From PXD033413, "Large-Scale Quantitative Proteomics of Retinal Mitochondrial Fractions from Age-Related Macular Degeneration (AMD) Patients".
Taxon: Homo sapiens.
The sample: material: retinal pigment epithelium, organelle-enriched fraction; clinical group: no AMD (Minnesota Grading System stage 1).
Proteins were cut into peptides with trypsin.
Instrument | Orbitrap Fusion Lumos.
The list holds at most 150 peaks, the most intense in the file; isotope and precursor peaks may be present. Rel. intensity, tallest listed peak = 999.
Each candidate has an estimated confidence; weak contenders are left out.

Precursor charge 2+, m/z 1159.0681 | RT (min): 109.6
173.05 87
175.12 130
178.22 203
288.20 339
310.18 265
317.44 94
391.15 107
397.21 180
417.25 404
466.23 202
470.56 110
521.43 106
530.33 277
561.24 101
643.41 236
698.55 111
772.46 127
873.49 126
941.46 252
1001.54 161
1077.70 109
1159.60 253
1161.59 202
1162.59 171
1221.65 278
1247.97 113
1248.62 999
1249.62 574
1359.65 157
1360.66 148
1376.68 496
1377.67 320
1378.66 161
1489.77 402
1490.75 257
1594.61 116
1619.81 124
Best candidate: (pyro)-QVVSSSEQLQSC(cam)QTEIIELR
Reliability: 0.99
Theoretical neutral mass: 2316.1267 Da
Intensity explained: 71%
Backbone bonds with an ion: 13 of 19
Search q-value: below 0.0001
Measured neutral mass: 2316.122 Da
Ion assignments: y10+ (1248.62) | y10+ isotope (1249.62) | y11+ (1376.68) | y3+ (417.25) | y12+ (1489.77) | y2+ (288.20) | y11+ isotope (1377.67) | y4+ (530.33) | b3+ (310.18) | b9+ (941.46) | y5+ (643.41) | y9+ (1161.59) | b5-H2O+ (466.23) | b4+ (397.21) | y9+ isotope (1162.59) | y11-NH3+ (1359.65) | y11-NH3+ isotope (1360.66) | y1+ (175.12) | y6+ (772.46) | y7+ (873.49)